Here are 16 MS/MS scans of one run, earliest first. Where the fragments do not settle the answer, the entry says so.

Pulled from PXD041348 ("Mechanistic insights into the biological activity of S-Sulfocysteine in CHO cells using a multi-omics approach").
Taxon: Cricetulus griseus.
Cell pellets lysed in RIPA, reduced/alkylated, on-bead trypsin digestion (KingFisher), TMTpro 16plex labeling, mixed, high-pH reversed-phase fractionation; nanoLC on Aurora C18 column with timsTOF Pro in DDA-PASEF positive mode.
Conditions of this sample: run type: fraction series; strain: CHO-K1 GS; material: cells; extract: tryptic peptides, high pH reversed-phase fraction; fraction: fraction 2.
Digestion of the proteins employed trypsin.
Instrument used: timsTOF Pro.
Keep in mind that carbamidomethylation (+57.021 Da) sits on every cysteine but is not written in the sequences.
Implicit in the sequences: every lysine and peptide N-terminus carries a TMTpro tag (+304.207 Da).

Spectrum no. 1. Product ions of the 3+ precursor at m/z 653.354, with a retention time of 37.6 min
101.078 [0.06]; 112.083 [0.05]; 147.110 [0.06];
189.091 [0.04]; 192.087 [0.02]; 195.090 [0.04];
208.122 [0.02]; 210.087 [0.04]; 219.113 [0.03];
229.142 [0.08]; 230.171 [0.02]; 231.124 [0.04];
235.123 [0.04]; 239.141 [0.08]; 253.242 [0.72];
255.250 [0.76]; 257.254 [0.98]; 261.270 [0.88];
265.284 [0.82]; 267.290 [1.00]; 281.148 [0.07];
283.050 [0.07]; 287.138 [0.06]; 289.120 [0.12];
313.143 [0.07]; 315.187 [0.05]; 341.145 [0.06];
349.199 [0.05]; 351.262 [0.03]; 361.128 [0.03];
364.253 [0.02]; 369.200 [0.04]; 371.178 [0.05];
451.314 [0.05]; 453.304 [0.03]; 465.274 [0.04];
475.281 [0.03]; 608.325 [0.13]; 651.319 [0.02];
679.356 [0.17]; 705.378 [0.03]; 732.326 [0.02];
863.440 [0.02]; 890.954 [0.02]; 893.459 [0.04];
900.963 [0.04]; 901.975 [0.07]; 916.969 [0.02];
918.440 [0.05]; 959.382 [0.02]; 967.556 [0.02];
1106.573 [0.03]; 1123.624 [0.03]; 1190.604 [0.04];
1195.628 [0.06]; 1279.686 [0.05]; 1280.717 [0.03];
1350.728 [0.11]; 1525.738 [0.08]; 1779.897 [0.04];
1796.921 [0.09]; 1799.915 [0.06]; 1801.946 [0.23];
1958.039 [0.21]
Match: STDAPSQSTGDRK
Assignment confidence: 0.90
Explained intensity: 10%; Precursor neutral mass: 1957.040 Da; Residues the ladder does not order: S1-D3, P5-S6, S8-R12
Labelled peaks:
* 364.253 = a1
* 451.314 = y1
* 475.281 = b2-H2O
* 608.325 = b3
* 679.356 = b4
* 863.440 = b6
* 967.556 = y6
* 1279.686 = y9
* 1350.728 = y10
* 1958.039 = precursor

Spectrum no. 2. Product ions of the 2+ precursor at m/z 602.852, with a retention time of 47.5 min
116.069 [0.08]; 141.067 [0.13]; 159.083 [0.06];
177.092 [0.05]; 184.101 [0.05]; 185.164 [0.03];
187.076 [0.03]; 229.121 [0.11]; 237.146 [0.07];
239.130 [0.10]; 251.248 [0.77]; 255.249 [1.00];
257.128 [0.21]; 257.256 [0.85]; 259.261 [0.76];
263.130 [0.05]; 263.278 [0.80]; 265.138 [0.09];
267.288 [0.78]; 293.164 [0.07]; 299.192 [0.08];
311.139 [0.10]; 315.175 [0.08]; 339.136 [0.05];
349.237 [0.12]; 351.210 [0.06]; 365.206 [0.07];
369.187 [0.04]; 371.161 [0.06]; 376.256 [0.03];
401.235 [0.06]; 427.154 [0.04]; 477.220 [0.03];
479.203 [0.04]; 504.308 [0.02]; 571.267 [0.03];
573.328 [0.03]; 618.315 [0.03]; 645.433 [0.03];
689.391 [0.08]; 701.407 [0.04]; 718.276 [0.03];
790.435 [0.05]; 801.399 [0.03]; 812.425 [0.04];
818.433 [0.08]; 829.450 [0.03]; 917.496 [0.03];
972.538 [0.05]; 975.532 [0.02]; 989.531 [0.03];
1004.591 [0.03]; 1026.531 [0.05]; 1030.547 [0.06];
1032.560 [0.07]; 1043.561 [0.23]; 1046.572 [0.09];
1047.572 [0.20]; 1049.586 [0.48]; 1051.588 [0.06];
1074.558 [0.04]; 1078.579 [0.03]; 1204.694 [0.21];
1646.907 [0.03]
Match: AQQGEVLR
Assignment confidence: 0.90
Explained intensity: 7%; Precursor neutral mass: 1203.689 Da; Residues the ladder does not order: L7-R8
Labelled peaks:
* 376.256 = b1
* 504.308 = b2
* 573.328 = y5
* 689.391 = b4
* 701.407 = y6
* 790.435 = a5
* 801.399 = b5-NH3
* 812.425 = y7-NH3
* 818.433 = b5
* 829.450 = y7
* 917.496 = b6
* 1204.694 = precursor

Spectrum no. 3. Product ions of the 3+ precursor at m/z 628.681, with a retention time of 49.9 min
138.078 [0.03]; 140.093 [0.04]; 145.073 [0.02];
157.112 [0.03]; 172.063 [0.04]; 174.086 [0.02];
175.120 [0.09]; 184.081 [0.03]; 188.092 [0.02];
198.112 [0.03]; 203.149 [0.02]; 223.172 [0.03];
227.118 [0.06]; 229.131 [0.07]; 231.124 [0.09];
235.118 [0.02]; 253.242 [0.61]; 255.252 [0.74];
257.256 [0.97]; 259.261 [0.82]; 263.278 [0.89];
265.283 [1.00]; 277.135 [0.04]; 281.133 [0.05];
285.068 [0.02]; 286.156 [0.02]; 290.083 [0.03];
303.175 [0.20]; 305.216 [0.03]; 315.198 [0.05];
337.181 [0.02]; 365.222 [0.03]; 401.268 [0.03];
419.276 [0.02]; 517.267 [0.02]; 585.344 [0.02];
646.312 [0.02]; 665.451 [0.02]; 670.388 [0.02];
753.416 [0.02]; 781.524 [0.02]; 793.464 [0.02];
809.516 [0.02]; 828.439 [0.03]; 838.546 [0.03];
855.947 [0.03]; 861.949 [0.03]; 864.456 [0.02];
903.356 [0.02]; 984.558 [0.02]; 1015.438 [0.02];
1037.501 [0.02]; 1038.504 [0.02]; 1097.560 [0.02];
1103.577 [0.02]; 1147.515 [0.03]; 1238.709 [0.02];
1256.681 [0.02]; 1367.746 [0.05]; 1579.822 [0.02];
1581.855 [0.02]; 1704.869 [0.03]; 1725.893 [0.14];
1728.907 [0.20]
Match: KQVNCEVDQR
Assignment confidence: 0.90
Explained intensity: 7%; Precursor neutral mass: 1883.021 Da; Residues the ladder does not order: Q2-C5, V7-D8
Labelled peaks:
* 175.120 = y1
* 286.156 = y2-NH3
* 303.175 = y2
* 517.267 = y4
* 646.312 = y5
* 903.356 = y7-NH3
* 1147.515 = y9
* 1238.709 = b5
* 1367.746 = b6
* 1581.855 = b8

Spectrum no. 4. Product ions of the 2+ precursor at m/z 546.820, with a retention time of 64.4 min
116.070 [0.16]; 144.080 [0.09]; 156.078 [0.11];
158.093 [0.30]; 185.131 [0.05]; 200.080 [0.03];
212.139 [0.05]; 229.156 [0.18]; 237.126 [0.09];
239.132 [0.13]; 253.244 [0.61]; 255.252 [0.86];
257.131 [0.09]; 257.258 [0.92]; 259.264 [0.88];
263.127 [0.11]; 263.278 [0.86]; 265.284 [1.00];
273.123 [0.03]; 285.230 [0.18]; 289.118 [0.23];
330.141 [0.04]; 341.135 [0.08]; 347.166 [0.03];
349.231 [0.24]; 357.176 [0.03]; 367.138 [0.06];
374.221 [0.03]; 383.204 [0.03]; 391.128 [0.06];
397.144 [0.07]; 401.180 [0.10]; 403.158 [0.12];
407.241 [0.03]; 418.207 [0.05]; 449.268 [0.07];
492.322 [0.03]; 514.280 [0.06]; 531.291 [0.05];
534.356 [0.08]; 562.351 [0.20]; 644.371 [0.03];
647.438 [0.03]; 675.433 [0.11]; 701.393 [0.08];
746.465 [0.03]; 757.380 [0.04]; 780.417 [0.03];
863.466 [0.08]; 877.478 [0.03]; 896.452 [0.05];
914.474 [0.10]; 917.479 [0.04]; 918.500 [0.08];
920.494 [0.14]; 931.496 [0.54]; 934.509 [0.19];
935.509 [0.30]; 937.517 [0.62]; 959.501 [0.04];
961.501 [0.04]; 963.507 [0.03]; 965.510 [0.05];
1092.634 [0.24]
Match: SGLLAGDR
Assignment confidence: 0.90
Explained intensity: 13%; Species: Cricetulus griseus; Precursor neutral mass: 1091.625 Da; Residues the ladder does not order: G6-R8
Labelled peaks:
* 158.093 = y1-NH3
* 273.123 = y2-NH3
* 330.141 = y3-NH3
* 347.166 = y3
* 401.180 = y4-NH3
* 418.207 = y4
* 449.268 = b2
* 531.291 = y5
* 534.356 = a3
* 562.351 = b3
* 644.371 = y6
* 647.438 = a4
* 675.433 = b4
* 701.393 = y7
* 746.465 = b5
* 1092.634 = precursor

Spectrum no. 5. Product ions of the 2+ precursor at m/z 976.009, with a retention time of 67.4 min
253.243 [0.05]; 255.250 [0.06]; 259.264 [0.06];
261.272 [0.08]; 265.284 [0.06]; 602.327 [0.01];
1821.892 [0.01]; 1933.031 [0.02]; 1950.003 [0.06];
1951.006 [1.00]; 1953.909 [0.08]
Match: SQTESSSAPGIPSGVSR
Assignment confidence: 0.60
Precursor neutral mass: 1950.003 Da
Labelled peaks:
* 602.327 = y6
* 1951.006 = precursor

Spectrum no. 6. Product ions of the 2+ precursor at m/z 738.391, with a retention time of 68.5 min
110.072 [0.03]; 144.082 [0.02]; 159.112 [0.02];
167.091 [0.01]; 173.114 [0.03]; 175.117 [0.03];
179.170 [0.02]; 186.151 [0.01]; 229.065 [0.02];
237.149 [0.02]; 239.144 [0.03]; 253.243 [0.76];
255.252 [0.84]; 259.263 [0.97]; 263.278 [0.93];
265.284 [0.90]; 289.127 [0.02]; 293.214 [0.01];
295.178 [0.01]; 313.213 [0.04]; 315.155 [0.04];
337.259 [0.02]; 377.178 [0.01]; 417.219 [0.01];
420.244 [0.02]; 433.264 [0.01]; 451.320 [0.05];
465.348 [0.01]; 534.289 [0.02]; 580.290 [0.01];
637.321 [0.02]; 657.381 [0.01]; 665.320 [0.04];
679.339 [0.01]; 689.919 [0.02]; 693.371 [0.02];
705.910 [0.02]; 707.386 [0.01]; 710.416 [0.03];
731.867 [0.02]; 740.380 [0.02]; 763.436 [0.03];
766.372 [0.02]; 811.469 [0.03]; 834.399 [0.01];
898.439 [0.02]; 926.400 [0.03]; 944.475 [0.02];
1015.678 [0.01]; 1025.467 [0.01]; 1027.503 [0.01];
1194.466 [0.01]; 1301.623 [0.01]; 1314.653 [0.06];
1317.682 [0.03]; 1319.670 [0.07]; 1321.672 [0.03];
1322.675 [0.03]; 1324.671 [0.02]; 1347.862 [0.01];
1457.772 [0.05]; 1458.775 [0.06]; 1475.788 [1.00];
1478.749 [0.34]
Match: DNMTCVK
Assignment confidence: 0.90
Explained intensity: 18%; Precursor neutral mass: 1474.767 Da; Residues the ladder does not order: none
Labelled peaks:
* 420.244 = b1
* 451.320 = y1
* 534.289 = b2
* 637.321 = a3
* 665.320 = b3
* 710.416 = y3
* 766.372 = b4
* 811.469 = y4
* 926.400 = b5
* 1025.467 = b6
* 1475.788 = precursor

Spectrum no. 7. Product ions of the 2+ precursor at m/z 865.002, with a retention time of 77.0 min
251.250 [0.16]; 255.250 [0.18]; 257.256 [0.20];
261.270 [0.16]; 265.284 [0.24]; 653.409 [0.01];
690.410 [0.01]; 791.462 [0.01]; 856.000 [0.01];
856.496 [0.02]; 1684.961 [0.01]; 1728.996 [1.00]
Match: GTVQTGLDTTK
Assignment confidence: 0.90
Explained intensity: 53%; Species: Cricetulus griseus; Precursor neutral mass: 1727.989 Da; Residues the ladder does not order: G1-Q4, G6-D8, T9-K11
Labelled peaks:
* 653.409 = y3
* 690.410 = b4
* 791.462 = b5
* 856.000 = precursor-H2O++
* 856.496 = precursor-NH3++
* 1728.996 = precursor

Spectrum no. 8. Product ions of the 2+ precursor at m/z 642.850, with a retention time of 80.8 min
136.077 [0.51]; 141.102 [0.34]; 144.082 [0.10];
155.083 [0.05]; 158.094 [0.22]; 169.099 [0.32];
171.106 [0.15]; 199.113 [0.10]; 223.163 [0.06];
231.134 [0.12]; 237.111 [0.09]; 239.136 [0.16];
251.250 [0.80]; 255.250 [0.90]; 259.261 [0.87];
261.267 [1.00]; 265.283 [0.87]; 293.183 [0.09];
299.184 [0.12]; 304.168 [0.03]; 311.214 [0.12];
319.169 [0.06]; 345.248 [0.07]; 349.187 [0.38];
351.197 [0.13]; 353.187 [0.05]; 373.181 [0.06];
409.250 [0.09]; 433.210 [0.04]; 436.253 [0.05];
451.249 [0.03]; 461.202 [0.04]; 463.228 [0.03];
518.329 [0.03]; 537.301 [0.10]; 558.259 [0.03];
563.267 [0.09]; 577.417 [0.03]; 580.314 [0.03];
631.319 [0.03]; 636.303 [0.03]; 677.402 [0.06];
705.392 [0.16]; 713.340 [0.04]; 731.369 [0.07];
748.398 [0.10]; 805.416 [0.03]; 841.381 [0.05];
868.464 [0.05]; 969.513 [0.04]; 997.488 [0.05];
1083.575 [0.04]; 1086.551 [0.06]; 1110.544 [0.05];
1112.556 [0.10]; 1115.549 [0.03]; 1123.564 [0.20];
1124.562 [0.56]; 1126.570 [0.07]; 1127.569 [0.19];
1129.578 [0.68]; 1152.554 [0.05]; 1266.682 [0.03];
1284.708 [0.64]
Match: MTPAYEIR
Assignment confidence: 0.90
Explained intensity: 11%; Precursor neutral mass: 1283.685 Da; Residues the ladder does not order: P3-A4, I7-R8
Labelled peaks:
* 136.077 = imm. Y
* 158.094 = y1-NH3
* 436.253 = b1
* 537.301 = b2
* 580.314 = y4
* 705.392 = b4
* 731.369 = y6-NH3
* 748.398 = y6
* 868.464 = b5
* 997.488 = b6

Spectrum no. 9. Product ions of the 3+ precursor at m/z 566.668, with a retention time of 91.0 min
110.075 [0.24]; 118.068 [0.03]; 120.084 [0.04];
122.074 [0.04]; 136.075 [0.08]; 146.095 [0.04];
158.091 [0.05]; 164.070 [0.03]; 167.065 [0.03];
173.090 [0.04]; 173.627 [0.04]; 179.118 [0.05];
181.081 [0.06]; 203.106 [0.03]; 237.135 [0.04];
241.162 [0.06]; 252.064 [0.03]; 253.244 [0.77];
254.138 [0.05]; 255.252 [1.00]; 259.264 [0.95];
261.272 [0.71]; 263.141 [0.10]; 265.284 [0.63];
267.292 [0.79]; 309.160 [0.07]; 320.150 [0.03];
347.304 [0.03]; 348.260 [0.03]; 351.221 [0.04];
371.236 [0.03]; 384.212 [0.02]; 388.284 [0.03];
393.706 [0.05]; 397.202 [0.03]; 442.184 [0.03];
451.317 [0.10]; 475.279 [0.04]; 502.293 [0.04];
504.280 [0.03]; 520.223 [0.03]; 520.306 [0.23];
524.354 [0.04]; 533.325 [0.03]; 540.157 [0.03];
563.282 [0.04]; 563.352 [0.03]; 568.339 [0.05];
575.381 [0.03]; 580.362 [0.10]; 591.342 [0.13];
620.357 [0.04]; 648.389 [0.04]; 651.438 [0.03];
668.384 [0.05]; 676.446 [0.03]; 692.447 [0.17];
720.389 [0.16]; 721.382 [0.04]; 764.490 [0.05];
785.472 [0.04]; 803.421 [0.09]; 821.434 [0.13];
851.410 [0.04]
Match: SQAETIALEK
Assignment confidence: 0.90
Explained intensity: 13%; Precursor neutral mass: 1696.982 Da; Residues the ladder does not order: S1-Q2, A7-L8
Labelled peaks:
* 451.317 = y1
* 502.293 = b2-H2O
* 520.306 = b2
* 563.352 = a3
* 580.362 = y2
* 591.342 = b3
* 720.389 = b4
* 764.490 = y4
* 803.421 = b5-H2O
* 821.434 = b5

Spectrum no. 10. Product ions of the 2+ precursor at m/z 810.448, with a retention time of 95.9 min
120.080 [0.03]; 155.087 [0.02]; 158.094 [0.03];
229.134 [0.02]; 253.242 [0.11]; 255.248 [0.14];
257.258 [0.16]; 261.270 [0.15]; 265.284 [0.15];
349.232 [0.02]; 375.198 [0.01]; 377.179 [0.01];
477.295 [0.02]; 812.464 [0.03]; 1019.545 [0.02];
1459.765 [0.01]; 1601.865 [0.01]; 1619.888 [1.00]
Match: SLLEIQQEEAR
Assignment confidence: 0.60
Precursor neutral mass: 1618.881 Da
Labelled peaks:
* 158.094 = y1-NH3
* 229.134 = y2-NH3
* 375.198 = y3
* 1619.888 = precursor

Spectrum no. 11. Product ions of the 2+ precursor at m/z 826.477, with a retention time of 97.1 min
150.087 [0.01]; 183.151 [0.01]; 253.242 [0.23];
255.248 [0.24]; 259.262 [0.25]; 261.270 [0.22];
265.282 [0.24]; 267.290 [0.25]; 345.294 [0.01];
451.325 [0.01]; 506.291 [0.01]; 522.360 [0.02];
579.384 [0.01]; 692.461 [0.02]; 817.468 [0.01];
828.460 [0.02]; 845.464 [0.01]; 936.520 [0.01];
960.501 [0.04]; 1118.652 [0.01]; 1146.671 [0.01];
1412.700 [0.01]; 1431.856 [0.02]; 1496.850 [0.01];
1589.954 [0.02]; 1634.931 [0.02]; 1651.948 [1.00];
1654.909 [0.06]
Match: NSPIEDLGAK
Assignment confidence: 0.90
Explained intensity: 41%; Precursor neutral mass: 1650.939 Da; Residues the ladder does not order: N1-S2, P3-I4
Labelled peaks:
* 451.325 = y1
* 506.291 = b2
* 522.360 = y2
* 579.384 = y3
* 692.461 = y4
* 817.468 = precursor-H2O++
* 845.464 = b5
* 936.520 = y6
* 960.501 = b6
* 1146.671 = y8
* 1651.948 = precursor

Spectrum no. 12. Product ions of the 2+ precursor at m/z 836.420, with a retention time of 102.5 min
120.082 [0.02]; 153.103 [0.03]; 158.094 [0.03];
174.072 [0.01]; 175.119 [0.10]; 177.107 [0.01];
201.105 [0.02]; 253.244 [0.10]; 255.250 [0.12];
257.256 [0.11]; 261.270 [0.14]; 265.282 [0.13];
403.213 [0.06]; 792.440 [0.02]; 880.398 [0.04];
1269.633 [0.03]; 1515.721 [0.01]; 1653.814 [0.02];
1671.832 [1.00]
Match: GTITDASGFDPMR
Assignment confidence: 0.90
Explained intensity: 65%; Species: Cricetulus griseus; Precursor neutral mass: 1670.825 Da; Residues the ladder does not order: G1-D5, A6-D10, P11-M12
Labelled peaks:
* 120.082 = imm. F
* 158.094 = y1-NH3
* 175.119 = y1
* 403.213 = y3
* 792.440 = b5
* 880.398 = y8
* 1269.633 = b10
* 1671.832 = precursor

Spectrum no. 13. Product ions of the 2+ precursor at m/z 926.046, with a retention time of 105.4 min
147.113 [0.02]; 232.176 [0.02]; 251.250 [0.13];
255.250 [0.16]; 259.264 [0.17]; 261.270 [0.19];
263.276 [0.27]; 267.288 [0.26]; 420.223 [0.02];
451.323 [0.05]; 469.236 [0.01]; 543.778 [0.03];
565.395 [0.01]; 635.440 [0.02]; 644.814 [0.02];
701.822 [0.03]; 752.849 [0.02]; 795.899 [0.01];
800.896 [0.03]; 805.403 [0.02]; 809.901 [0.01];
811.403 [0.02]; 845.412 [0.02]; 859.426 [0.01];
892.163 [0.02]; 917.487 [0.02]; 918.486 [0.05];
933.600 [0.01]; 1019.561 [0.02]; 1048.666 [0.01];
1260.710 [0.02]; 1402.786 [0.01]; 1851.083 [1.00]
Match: EQNELVAQALK
Assignment confidence: 0.90
Explained intensity: 42%; Precursor neutral mass: 1850.077 Da; Residues the ladder does not order: E1-E4, V6-Q8, A9-L10
Labelled peaks:
* 451.323 = y1
* 635.440 = y3
* 805.403 = b4
* 918.486 = b5
* 933.600 = y6
* 1851.083 = precursor

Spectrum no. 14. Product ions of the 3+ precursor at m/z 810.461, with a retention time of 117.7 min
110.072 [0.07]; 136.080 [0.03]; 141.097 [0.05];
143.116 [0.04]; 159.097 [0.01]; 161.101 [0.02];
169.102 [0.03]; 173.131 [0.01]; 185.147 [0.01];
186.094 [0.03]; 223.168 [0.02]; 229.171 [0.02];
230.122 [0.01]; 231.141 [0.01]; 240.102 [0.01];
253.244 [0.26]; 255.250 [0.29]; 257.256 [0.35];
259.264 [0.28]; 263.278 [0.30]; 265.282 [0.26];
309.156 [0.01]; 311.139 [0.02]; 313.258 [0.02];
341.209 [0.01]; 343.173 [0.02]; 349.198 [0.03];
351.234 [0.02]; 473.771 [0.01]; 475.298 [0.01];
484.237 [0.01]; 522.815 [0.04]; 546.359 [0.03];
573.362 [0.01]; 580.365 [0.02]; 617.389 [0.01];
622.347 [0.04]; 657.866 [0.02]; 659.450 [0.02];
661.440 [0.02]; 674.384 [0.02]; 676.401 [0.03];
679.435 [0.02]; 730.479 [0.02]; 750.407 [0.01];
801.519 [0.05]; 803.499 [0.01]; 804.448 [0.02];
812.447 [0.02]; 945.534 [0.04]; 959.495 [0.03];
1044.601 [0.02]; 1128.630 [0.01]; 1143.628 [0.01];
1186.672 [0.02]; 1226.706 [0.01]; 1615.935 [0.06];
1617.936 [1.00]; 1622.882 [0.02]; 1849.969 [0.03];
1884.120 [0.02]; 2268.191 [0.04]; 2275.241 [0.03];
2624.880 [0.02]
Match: LQALANEQAAAVHEVEK
Assignment confidence: 0.90
Explained intensity: 8%; Precursor neutral mass: 2428.361 Da; Residues the ladder does not order: L1-Q2, N6-E7, Q8-A9, A10-V12, H13-E14, E16-K17
Labelled peaks:
* 110.072 = imm. H
* 546.359 = b2
* 580.365 = y2
* 617.389 = b3
* 679.435 = y3
* 730.479 = b4
* 801.519 = b5
* 804.448 = precursor-H2O+++
* 945.534 = y5
* 1044.601 = b7
* 1186.672 = y8

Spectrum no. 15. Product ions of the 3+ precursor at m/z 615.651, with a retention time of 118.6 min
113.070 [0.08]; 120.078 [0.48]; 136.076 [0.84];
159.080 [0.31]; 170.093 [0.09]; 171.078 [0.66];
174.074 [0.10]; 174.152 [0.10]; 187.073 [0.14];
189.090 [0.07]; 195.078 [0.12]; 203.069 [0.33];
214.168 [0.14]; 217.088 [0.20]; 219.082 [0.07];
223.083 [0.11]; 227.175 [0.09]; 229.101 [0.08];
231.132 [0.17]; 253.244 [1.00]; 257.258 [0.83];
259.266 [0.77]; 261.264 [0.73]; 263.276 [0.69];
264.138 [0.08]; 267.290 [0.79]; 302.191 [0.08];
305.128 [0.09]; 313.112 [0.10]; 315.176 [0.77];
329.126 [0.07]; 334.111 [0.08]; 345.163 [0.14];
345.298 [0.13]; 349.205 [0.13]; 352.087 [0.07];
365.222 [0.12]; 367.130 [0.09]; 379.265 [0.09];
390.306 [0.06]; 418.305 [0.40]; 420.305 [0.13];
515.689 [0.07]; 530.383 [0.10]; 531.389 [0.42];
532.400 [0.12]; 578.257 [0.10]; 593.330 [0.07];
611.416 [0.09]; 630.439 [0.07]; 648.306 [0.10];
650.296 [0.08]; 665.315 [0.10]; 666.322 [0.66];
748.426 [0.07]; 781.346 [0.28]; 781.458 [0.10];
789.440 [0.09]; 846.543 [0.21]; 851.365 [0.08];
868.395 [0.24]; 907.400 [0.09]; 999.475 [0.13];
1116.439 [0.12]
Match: LLVTDMSDAEQYR
Assignment confidence: 0.99
Explained intensity: 24%; Precursor neutral mass: 1843.931 Da; Residues the ladder does not order: T4-D5, A9-R13
Labelled peaks:
* 136.076 = imm. Y
* 334.111 = internal DMS
* 390.306 = a1
* 418.305 = b1
* 531.389 = b2
* 578.257 = y4-NH3
* 630.439 = b3
* 648.306 = y5-H2O
* 666.322 = y5
* 781.346 = y6
* 846.543 = b5
* 851.365 = y7-NH3
* 868.395 = y7

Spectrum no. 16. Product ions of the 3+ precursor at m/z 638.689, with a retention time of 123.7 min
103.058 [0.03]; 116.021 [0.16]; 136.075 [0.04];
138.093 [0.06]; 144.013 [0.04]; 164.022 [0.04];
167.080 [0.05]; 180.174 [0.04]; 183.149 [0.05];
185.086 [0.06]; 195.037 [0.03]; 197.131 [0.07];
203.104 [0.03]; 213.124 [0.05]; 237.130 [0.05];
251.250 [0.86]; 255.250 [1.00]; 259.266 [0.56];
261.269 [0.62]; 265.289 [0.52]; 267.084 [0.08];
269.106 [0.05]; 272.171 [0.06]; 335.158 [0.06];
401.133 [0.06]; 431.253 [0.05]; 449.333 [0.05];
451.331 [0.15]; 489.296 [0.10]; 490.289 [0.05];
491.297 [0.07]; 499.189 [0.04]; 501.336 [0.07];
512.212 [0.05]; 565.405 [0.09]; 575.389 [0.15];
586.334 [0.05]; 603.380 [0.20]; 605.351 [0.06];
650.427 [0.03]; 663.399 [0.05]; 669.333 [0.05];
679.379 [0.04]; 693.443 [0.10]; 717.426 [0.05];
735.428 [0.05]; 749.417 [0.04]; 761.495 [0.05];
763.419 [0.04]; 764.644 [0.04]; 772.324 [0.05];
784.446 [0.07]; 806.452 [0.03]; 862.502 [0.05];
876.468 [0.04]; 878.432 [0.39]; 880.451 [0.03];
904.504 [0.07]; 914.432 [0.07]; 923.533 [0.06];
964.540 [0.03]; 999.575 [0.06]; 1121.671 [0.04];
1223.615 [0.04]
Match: GQLCDLTEELK
Assignment confidence: 0.90
Explained intensity: 13%; Precursor neutral mass: 1913.045 Da; Residues the ladder does not order: G1-Q2, T7-E8, E9-K11
Labelled peaks:
* 490.289 = b2
* 575.389 = a3
* 603.380 = b3
* 693.443 = y3
* 763.419 = b4
* 878.432 = b5
* 923.533 = y5